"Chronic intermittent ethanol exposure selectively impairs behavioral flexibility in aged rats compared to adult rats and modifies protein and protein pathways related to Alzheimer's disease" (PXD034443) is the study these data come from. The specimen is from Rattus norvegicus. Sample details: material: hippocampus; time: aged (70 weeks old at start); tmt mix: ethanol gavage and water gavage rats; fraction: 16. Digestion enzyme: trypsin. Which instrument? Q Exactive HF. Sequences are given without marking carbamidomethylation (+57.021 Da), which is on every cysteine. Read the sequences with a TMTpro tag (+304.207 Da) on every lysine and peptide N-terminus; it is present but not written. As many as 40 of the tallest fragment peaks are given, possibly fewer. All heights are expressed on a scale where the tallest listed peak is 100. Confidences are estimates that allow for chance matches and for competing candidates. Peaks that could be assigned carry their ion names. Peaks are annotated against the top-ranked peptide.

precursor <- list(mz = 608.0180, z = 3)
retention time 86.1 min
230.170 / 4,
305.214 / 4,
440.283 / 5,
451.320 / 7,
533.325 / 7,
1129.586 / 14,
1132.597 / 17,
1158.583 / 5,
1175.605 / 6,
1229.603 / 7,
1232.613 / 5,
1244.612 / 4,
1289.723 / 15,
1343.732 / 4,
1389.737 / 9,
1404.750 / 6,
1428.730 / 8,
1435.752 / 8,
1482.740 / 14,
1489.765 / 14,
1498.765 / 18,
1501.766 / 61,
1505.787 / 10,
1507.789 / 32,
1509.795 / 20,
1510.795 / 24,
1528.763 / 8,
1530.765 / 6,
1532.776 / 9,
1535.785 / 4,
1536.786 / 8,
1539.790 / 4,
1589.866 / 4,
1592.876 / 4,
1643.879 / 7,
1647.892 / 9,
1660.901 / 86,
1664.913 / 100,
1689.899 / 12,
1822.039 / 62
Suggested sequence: unassigned
Measured neutral mass: 1821.032 Da